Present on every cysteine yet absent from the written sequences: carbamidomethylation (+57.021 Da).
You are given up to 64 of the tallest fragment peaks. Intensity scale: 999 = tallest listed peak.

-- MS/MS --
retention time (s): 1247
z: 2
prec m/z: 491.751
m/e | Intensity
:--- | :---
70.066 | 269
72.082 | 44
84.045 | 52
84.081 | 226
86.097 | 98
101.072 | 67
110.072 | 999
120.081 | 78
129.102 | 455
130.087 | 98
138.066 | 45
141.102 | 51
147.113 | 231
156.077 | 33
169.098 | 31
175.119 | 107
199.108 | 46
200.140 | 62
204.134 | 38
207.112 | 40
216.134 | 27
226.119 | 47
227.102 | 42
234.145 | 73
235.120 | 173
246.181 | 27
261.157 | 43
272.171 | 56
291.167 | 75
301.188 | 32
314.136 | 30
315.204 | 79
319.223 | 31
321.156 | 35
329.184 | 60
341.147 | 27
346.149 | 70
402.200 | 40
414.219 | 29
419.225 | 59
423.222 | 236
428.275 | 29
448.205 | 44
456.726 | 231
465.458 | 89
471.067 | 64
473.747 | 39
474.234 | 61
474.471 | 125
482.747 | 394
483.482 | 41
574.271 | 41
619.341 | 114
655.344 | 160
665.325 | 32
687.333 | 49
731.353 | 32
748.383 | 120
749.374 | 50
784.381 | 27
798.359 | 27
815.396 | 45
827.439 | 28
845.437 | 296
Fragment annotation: y1 +K = 147.113; y2 +S = 234.145; y3 +G = 291.167; y4 +Q = 419.225; y6 +SI = 619.341; y7 +E = 748.383; y8 +P = 845.437; y8^2 = 423.222; b2 +HP = 235.120; y1-18 = 129.102; y1-17 = 130.087; y2-18 = 216.134; y4-17 = 402.200; y8-18^2 = 414.219; b3-18 = 346.149; b7-18 = 731.353; parent-18^2 = 482.747; internal PE-28 = 199.108; internal PE = 227.102; internal PES = 314.136; internal SIQ = 329.184; imm P = 70.066; imm E-18 = 84.045; imm K-17 = 84.081; imm L/I = 86.097; imm Q = 101.072; imm H = 110.072
ID: HPESIQGSK 99%
Mods: none | Chemical formula: C41H67N13O15 | Monoisotopic mass: 981.4880 Da | Explained intensity: 68% | Cleavages seen: 7 of 8 | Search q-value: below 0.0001 | Residues the ladder does not order: S4-I5

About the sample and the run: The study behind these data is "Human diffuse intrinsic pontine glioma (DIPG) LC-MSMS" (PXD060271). Sample source (organism): Homo sapiens. Conditions of this sample: material: cells; extract: anti-Flag immunoprecipitation. Peptides were generated by digestion with trypsin. The spectra come from Q Exactive HF, and fragmentation was by HCD.